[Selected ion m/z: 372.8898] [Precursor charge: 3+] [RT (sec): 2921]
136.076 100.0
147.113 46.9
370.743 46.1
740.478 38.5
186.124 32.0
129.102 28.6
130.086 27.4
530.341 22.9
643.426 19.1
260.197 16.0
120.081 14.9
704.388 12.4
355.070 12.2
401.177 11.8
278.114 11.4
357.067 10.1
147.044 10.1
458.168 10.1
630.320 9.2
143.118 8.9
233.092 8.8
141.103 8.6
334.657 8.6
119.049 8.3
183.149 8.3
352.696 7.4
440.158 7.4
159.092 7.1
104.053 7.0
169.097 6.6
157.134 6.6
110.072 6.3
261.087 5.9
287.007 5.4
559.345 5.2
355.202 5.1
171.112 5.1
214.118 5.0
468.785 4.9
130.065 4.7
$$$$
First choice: YNVPLNRLK, probability 99%
Molecular formula: C51H85N15O13
Monoisotopic mass: 1115.6451 Da
Precursor mass error: +2.2 ppm
Matched intensity: 65%
Bond coverage: 6 of 8
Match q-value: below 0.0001
Fragment matches:
136.08  Imm-Y
147.11  y1
370.74  y6^2+
740.48  y6
186.12  internal NV-CO
129.10  y1-H2O
130.09  y1-NH3
530.34  y4
643.43  y5
260.20  y2
278.11  b2
261.09  b2-NH3
214.12  internal NV
468.79  y8-NH3^2+

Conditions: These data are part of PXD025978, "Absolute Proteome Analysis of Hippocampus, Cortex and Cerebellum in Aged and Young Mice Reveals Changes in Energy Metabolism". The sample was taken from Mus musculus. Sample details: strain: C57BL/10J; extract: SDS lysate, MED FASP LysC and trypsin digest. Digestion enzyme: trypsin. Run on Q Exactive HF, fragmented with HCD.